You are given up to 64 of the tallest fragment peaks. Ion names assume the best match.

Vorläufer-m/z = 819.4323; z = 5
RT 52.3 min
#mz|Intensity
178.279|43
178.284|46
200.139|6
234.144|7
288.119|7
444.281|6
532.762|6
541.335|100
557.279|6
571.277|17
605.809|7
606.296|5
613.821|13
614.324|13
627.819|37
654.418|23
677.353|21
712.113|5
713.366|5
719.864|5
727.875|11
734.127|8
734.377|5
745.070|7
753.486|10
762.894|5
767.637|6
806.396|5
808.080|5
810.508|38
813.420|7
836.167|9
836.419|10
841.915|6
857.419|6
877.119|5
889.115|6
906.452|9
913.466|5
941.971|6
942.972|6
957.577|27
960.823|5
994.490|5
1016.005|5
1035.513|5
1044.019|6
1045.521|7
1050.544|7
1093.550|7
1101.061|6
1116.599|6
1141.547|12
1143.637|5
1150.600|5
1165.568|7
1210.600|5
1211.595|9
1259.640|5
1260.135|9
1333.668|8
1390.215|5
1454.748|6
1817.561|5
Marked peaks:
234.144,y2
288.119,internal TAD
444.281,y4
541.335,y5
571.277,b10²⁺
627.819,b11²⁺
654.418,y6
677.353,b12²⁺
727.875,b13²⁺
753.486,y7
810.508,y8
889.115,b25³⁺
913.466,b8
957.577,y9
1141.547,b10
1143.637,y11
1259.640,b24²⁺
1260.135,b24²⁺+i
1454.748,b13
What it could be:
- AAYPIHM(ox)INNIVTPSM(ox)AGHPSAIVFLTADAFGVLPPISK 0.90
Modifications: oxidation on M7 and oxidation on M16
Theoretical neutral mass: 4092.1217 Da
Precursor error: +0.8 ppm
Share of listed intensity explained: 49%
Bond coverage: 15 of 38
Protein's organism: Bacillus subtilis
Order not shown by the fragments: A1-I8, P14-V24, L26-A28, D29-A30, P36-I37, S38-K39

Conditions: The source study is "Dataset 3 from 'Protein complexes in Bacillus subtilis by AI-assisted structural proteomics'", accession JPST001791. Sample from Bacillus subtilis subsp. subtilis str. 168. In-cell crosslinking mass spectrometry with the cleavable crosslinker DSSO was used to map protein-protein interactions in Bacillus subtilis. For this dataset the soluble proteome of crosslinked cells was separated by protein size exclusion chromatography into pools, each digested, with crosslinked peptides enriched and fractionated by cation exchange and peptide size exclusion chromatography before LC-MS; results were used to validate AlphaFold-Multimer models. Sample conditions: strain: 168; material: cells, soluble proteome; treatment: in-cell crosslinking with DSSO; extract: crosslinked peptides enriched by cation exchange and size exclusion chromatography. Enzyme used for proteolysis: trypsin. Which instrument? Orbitrap Fusion Lumos.